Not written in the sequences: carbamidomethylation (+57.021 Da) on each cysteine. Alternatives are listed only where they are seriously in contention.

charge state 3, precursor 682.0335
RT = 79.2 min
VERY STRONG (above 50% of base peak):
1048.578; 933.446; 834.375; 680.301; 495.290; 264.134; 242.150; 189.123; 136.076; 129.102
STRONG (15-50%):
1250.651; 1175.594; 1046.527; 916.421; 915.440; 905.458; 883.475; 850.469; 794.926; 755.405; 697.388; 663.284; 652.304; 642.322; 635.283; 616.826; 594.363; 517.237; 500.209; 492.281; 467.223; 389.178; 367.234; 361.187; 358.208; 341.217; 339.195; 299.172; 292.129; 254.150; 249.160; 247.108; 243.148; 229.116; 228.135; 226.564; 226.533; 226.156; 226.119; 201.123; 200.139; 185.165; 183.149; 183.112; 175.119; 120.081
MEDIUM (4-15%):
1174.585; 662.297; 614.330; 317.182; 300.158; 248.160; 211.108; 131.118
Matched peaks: 175.12 y1; 850.47 y7; 1048.58 y9; 1250.65 y10; 794.93 y13^2; 229.12 b2; 616.83 y10-H2O^2; 211.11 b2-H2O; 201.12 a2; 120.08 F immonium
Assignment: IDVQPLQW[Oxidation]PTFLDATKR (prob. 0.40)
Precursor neutral mass: 2043.079 Da

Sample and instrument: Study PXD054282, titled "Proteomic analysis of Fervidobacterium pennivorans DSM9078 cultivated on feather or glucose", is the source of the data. The biological source of the sample is Fervidobacterium pennivorans DSM 9078. Conditions of this sample: strain: DSM 9078; genome: CP003260. Peptides were produced with trypsin as the protease. Spectra from Orbitrap Exploris 480.